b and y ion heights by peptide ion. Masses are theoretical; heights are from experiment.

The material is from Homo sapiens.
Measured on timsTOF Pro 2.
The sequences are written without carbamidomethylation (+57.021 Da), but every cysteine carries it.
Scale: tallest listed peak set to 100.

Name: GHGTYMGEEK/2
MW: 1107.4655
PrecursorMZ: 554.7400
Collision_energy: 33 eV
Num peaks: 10
276.155 86 y(2)+
353.157 92 b(4)+
405.198 67 y(3)+
462.219 89 y(4)+
516.220 76 b(5)+
647.261 100 b(6)+
756.323 75 y(6)+
833.325 47 b(8)+
857.371 65 y(7)+
914.392 60 y(8)+

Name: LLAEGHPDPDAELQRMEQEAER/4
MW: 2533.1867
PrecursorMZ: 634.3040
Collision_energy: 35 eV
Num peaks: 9
375.199 23 y(3)+
632.300 49 y(5)+
645.317 45 y(10)++
745.357 33 y(12)++
761.342 5 y(6)+
851.397 100 y(14)++
892.383 10 y(7)+
957.437 44 y(16)++
1054.477 37 y(18)++

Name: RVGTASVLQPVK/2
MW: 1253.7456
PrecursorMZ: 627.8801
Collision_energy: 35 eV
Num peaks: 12
343.234 100 y(3)+
414.246 56 b(4)+
471.293 47 y(4)+
572.315 61 b(6)+
584.377 26 y(5)+
671.383 90 b(7)+
784.468 68 b(8)+
912.526 48 b(9)+
999.583 28 y(10)+
1009.579 19 b(10)+
1098.652 38 y(11)+
1108.647 32 b(11)+

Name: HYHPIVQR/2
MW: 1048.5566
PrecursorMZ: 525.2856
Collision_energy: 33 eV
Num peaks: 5
301.130 84 b(2)+
438.188 84 b(3)+
612.383 90 y(5)+
749.442 100 y(6)+
912.505 57 y(7)+

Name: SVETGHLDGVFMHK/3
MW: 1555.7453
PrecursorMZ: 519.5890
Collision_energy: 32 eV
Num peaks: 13
284.172 47 y(2)+
415.212 33 y(3)+
498.243 65 b(10)++
542.274 52 y(9)++
562.281 67 y(4)+
570.785 31 y(10)++
621.308 7 y(11)++
637.298 45 b(12)++
685.830 100 y(12)++
718.370 58 y(6)+
833.397 45 y(7)+
946.482 38 y(8)+
995.479 34 b(10)+